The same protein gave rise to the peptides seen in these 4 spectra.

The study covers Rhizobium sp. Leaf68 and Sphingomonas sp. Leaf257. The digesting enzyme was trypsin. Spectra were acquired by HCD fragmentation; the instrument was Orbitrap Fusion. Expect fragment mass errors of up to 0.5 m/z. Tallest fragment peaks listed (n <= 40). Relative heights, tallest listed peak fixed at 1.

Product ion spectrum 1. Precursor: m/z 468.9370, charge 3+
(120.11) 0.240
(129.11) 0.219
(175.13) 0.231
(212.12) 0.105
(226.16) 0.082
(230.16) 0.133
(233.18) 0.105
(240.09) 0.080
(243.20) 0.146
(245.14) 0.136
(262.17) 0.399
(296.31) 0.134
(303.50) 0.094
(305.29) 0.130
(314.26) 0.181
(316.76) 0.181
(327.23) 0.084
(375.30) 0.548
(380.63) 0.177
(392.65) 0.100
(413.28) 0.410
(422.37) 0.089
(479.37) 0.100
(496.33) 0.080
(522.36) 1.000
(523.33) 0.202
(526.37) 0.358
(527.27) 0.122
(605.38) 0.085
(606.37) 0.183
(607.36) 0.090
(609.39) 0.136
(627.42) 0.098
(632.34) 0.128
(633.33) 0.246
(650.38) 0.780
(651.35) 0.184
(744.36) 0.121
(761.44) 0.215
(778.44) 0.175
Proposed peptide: NKAVLTQQFISR
Posterior probability: 0.99
Peak identities:
(120.11) 0.240 = immonium F
(129.11) 0.219 = ?
(175.13) 0.231 = y1
(212.12) 0.105 = ?
(226.16) 0.082 = b2-NH3
(230.16) 0.133 = ?
(233.18) 0.105 = ?
(240.09) 0.080 = ?
(243.20) 0.146 = b2
(245.14) 0.136 = y2-NH3
(262.17) 0.399 = y2
(296.31) 0.134 = ?
(303.50) 0.094 = ?
(305.29) 0.130 = b6-H2O^2
(314.26) 0.181 = b3 or b6^2
(316.76) 0.181 = ?
(327.23) 0.084 = ?
(375.30) 0.548 = y3
(380.63) 0.177 = ?
(392.65) 0.100 = ?
(413.28) 0.410 = b4
(422.37) 0.089 = ?
(479.37) 0.100 = ?
(496.33) 0.080 = y8^2
(522.36) 1.000 = y4
(523.33) 0.202 = y4+i
(526.37) 0.358 = b5
(527.27) 0.122 = b5+i
(605.38) 0.085 = ?
(606.37) 0.183 = ?
(607.36) 0.090 = ?
(609.39) 0.136 = b6-H2O
(627.42) 0.098 = b6
(632.34) 0.128 = y5-H2O
(633.33) 0.246 = y5-NH3
(650.38) 0.780 = y5
(651.35) 0.184 = y5+i
(744.36) 0.121 = ?
(761.44) 0.215 = y6-NH3
(778.44) 0.175 = y6

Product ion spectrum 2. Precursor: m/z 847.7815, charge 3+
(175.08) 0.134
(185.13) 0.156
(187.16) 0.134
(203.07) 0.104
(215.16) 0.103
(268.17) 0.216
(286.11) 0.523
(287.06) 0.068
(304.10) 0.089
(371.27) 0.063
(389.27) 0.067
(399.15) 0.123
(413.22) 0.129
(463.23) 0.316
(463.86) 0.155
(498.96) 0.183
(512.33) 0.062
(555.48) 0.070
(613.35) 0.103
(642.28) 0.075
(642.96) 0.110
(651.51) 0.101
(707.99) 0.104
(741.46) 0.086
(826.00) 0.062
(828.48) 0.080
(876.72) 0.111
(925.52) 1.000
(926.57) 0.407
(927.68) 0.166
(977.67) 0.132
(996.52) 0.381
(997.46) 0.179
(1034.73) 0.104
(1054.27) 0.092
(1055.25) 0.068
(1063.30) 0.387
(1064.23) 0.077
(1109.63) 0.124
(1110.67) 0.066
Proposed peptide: TTTIGNTTTNGGVTLLAPSQTVTHR
Posterior probability: 0.99
Peak identities:
(175.08) 0.134 = y1
(185.13) 0.156 = b2-H2O
(187.16) 0.134 = ?
(203.07) 0.104 = b2
(215.16) 0.103 = ?
(268.17) 0.216 = ?
(286.11) 0.523 = b3-H2O
(287.06) 0.068 = ?
(304.10) 0.089 = b3
(371.27) 0.063 = y6^2
(389.27) 0.067 = a4
(399.15) 0.123 = b4-H2O
(413.22) 0.129 = y3
(463.23) 0.316 = y8^2
(463.86) 0.155 = ?
(498.96) 0.183 = y9^2
(512.33) 0.062 = y4
(555.48) 0.070 = y10^2
(613.35) 0.103 = y5
(642.28) 0.075 = ?
(642.96) 0.110 = ?
(651.51) 0.101 = b14-H2O^2
(707.99) 0.104 = b15-H2O^2
(741.46) 0.086 = y6
(826.00) 0.062 = y16^2
(828.48) 0.080 = y7
(876.72) 0.111 = y17^2
(925.52) 1.000 = y8
(926.57) 0.407 = y8+i
(927.68) 0.166 = ?
(977.67) 0.132 = y19^2
(996.52) 0.381 = y9
(997.46) 0.179 = y9+i
(1034.73) 0.104 = y20^2
(1054.27) 0.092 = y21-H2O^2
(1055.25) 0.068 = ?
(1063.30) 0.387 = y21^2
(1064.23) 0.077 = ?
(1109.63) 0.124 = y10
(1110.67) 0.066 = ?

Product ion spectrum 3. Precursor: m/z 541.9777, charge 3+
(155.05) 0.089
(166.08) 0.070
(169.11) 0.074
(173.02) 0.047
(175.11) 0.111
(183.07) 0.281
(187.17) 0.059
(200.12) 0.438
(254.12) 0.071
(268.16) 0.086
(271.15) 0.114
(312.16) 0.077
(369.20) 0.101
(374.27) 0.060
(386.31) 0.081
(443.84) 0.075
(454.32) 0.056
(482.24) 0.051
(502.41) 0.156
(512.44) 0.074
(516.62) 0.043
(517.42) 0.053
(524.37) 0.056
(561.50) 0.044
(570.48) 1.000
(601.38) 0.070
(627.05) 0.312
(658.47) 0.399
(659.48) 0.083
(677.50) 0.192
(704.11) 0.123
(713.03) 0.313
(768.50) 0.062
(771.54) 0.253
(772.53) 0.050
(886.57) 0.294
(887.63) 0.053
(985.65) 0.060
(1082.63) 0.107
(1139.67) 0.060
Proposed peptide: AQATLGPVDLGVQAKR
Posterior probability: 0.99
Peak identities:
(155.05) 0.089 = ?
(166.08) 0.070 = ?
(169.11) 0.074 = ?
(173.02) 0.047 = ?
(175.11) 0.111 = y1
(183.07) 0.281 = b2-NH3
(187.17) 0.059 = ?
(200.12) 0.438 = b2
(254.12) 0.071 = b3-NH3
(268.16) 0.086 = ?
(271.15) 0.114 = b3
(312.16) 0.077 = ?
(369.20) 0.101 = ?
(374.27) 0.060 = y3
(386.31) 0.081 = y7^2
(443.84) 0.075 = y8^2
(454.32) 0.056 = ?
(482.24) 0.051 = ?
(502.41) 0.156 = y4
(512.44) 0.074 = ?
(516.62) 0.043 = ?
(517.42) 0.053 = ?
(524.37) 0.056 = b6-H2O
(561.50) 0.044 = y11-H2O^2
(570.48) 1.000 = y11^2
(601.38) 0.070 = y5
(627.05) 0.312 = y12^2
(658.47) 0.399 = y6
(659.48) 0.083 = y6+i
(677.50) 0.192 = y13^2
(704.11) 0.123 = y14-H2O^2
(713.03) 0.313 = y14^2
(768.50) 0.062 = ?
(771.54) 0.253 = y7
(772.53) 0.050 = y7+i
(886.57) 0.294 = y8
(887.63) 0.053 = y8+i
(985.65) 0.060 = y9
(1082.63) 0.107 = y10
(1139.67) 0.060 = y11

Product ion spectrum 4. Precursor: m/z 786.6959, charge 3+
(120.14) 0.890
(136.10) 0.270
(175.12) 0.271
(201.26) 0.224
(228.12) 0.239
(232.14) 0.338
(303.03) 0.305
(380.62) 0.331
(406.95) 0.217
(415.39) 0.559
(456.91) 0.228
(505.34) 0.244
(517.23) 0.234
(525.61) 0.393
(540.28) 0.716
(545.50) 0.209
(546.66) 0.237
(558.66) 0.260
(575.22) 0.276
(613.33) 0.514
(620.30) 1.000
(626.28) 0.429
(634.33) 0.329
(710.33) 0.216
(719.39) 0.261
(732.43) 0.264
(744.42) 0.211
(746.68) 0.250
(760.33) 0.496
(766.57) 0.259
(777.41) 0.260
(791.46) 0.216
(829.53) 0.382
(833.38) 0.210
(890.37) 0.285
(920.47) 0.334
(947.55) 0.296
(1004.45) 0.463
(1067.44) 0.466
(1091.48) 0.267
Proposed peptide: RDLNNFC(+57.02)FVTSGGGNVDC(+57.02)LGR
Posterior probability: 0.99
Peak identities:
(120.14) 0.890 = immonium F
(136.10) 0.270 = ?
(175.12) 0.271 = y1
(201.26) 0.224 = ?
(228.12) 0.239 = ?
(232.14) 0.338 = y2
(303.03) 0.305 = ?
(380.62) 0.331 = b6^2
(406.95) 0.217 = ?
(415.39) 0.559 = ?
(456.91) 0.228 = ?
(505.34) 0.244 = y4
(517.23) 0.234 = ?
(525.61) 0.393 = ?
(540.28) 0.716 = ?
(545.50) 0.209 = ?
(546.66) 0.237 = y11^2
(558.66) 0.260 = ?
(575.22) 0.276 = ?
(613.33) 0.514 = b5
(620.30) 1.000 = y5
(626.28) 0.429 = ?
(634.33) 0.329 = b10^2
(710.33) 0.216 = ?
(719.39) 0.261 = y6
(732.43) 0.264 = a6
(744.42) 0.211 = ?
(746.68) 0.250 = ?
(760.33) 0.496 = b6
(766.57) 0.259 = ?
(777.41) 0.260 = ?
(791.46) 0.216 = ?
(829.53) 0.382 = ?
(833.38) 0.210 = y7
(890.37) 0.285 = y8
(920.47) 0.334 = b7
(947.55) 0.296 = y9
(1004.45) 0.463 = y10
(1067.44) 0.466 = b8
(1091.48) 0.267 = y11

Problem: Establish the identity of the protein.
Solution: TonB-dependent receptor (NS258_10910, A0A147J7Z4, Sphingomonas sanguinis).

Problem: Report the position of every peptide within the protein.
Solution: NKAVLTQQFISR (54-65), TTTIGNTTTNGGVTLLAPSQTVTHR (414-438), RDLNNFCFVTSGGGNVDCLGR (539-559), AQATLGPVDLGVQAKR (779-794).

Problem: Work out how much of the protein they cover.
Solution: 74/918 residues (8%).